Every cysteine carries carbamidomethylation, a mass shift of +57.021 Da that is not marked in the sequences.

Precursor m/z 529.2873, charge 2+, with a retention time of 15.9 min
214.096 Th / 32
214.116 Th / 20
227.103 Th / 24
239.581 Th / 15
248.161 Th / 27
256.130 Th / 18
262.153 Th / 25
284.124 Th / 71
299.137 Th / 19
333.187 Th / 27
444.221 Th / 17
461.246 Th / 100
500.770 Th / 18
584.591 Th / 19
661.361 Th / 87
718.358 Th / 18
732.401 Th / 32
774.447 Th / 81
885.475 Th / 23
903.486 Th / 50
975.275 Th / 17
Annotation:
mz,ion
262.153,y2 +SR
333.187,y3 +A
461.246,y4 +Q
661.361,y5 +K(+72.02)
774.447,y6 +L
903.486,y7 +E
500.770,y8^2+ +P
284.124,b3 +GPE
444.221,y4-17
885.475,y7-18
256.130,a3
227.103,internal PE
Plausible peptides:
#1 GPELK(+72.02)QASR 75%
Precursor neutral mass: 1056.560 Da

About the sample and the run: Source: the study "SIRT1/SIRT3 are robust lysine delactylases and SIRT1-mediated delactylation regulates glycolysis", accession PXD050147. The origin of the sample is Homo sapiens. The sample: strain: HepG2; material: cells; health: hepatoblastoma; genotype: SIRT1 knockout; extract: lysine lactylation peptide enrichment (pan anti-Kla). Enzyme: trypsin. Run on Q Exactive HF, fragmented with HCD.